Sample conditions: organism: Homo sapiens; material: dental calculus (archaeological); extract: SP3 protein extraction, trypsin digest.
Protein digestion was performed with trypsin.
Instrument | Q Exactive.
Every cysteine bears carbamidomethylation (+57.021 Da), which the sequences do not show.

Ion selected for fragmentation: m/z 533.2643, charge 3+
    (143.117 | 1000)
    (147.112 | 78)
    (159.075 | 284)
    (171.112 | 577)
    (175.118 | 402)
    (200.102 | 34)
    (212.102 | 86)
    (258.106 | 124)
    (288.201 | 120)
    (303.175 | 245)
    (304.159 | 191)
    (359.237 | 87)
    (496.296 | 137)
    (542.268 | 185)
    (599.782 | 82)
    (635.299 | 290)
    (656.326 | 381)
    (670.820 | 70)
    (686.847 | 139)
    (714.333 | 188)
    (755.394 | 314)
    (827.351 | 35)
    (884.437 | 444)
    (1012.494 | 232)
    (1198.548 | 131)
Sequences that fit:
1. VASAADAQEVCHAIR 0.99
PTMs: only the fixed ones | Error: +2.0 ppm | Share of listed intensity explained: 87% | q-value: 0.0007
Annotation:
a(2): 143.117
b(2): 171.112
y(7): 884.437
y(1): 175.118
y(5): 656.326
y(6): 755.394
y(11)²⁺: 635.299
int AS: 159.075
y(8): 1012.494
b(8): 714.333
y(9)²⁺: 542.268
y(4): 496.296
y(10): 1198.548
int QE: 258.106
y(2): 288.201
y(3): 359.237
y(10)²⁺: 599.782
y(12)²⁺: 670.820
int AQ: 200.102